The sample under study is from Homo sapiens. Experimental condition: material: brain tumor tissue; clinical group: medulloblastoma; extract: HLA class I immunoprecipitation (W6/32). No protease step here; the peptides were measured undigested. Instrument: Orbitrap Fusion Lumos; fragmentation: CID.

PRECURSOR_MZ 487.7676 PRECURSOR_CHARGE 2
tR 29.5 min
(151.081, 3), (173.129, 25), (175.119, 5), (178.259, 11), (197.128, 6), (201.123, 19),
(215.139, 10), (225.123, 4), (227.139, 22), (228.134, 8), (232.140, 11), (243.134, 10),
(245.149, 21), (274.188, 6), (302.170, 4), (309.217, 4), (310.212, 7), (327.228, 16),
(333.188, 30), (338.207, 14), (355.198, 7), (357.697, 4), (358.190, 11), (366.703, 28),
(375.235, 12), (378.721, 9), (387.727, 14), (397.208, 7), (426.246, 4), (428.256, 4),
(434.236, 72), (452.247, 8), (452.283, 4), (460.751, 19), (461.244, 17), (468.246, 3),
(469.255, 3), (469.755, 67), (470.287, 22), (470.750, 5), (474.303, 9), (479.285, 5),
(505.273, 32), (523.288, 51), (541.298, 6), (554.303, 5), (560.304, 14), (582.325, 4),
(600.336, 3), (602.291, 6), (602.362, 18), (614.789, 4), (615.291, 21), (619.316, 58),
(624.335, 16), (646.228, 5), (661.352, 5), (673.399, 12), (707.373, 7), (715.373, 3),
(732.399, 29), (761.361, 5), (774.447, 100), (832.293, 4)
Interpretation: EIINATTGR
Estimated confidence: high
Also possible: none in contention
Formula: C40H71N13O15
Monoisotopic mass: 973.5193 Da
Precursor mass error: +1.4 ppm
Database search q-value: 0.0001
Protein: Double-stranded RNA-specific editase B2 (ADARB2, Q9NS39)
Precursor neutral mass: 973.521 Da
Residues the ladder does not order: E1-I2
Annotated peaks:
y1+ 175.119
a2+ 215.139
b2-H2O+ 225.123
internal IN 228.134
y2+ 232.140
b2+ 243.134
y3+ 333.188
b3-H2O+ 338.207
y7-H2O++ 357.697
y7-NH3++ 358.190
y7++ 366.703
y4+ 434.236
b4-H2O+ 452.247
y5+ 505.273
b5-H2O+ 523.288
b5+ 541.298
y6-NH3+ 602.291
y6+ 619.316
b6-H2O+ 624.335
y7-NH3+ 715.373
y7+ 732.399